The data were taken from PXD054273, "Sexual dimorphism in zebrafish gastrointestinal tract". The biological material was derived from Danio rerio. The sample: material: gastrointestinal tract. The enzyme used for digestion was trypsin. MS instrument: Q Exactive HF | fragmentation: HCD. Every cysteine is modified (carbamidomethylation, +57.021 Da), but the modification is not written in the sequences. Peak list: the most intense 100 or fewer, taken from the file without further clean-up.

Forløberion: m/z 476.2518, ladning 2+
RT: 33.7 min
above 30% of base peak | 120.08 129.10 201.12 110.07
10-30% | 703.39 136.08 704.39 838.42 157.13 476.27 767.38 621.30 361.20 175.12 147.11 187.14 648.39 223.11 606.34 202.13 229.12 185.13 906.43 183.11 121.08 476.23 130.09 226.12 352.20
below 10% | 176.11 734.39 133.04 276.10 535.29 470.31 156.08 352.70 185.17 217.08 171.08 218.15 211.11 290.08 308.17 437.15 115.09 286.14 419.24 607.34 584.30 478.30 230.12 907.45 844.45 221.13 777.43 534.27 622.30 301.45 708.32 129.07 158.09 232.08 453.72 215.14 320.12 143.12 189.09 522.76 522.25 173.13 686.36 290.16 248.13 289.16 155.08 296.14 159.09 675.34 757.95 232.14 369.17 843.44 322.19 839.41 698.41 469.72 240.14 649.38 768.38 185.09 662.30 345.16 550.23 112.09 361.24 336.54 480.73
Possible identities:
1. LACEFLAK (near certain, 98%)
Molecular formula: C43H70N10O12S
Share of listed intensity explained: 36%
Order taken from the database: F5-L6
Ion assignments:
120.08: imm. F
129.10: y1-H2O
201.12: y2-NH3
838.42: y7
157.13: a2
767.38: y6
147.11: y1
202.13: y2-NH3 isotope
185.13: b2
121.08: imm. F isotope
130.09: y1-NH3
133.04: imm. C(cam)
218.15: y2
437.15: int. CEF
478.30: y4
768.38: y6 isotope
345.16: b3